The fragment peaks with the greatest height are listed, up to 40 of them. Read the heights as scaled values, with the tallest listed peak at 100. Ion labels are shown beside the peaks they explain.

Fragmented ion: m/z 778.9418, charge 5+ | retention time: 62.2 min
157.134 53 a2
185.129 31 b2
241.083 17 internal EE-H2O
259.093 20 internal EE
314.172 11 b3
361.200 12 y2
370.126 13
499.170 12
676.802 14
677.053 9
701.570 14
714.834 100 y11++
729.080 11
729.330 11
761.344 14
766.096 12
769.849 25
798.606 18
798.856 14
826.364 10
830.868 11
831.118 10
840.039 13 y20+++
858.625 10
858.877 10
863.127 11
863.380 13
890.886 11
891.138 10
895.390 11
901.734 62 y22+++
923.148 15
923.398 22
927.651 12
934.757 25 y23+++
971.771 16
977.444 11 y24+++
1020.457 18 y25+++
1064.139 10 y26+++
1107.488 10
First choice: ALEEEEMEQVGQAEHLEEEHDPSPEEQDREWR
Reliability: 90%
Mods: none
Molecular formula: C161H240N46O65S
Monoisotopic mass: 3889.6609 Da
Precursor mass error: +3.0 ppm
Cleavages seen: 10 of 31
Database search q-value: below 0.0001
Protein's organism: Cricetulus griseus
Observed mass: 3889.673 Da
Order not shown by the fragments: A1-L2, G11-Q12, A13-D21, P22-E30, W31-R32

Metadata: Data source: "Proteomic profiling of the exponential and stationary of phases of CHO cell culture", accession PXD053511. Organism of origin: Cricetulus griseus. Sample details: strain: CHO-K1GS (non-antibody producing); material: cell pellet; medium: CD FortiCHO with 4 mM L-glutamine; treatment: cycloheximide before harvest; dose: 100 µg/ml for 5 min; time: 96 h (exponential phase). The proteins had been digested by trypsin. Instrument and fragmentation method: Orbitrap Eclipse, HCD.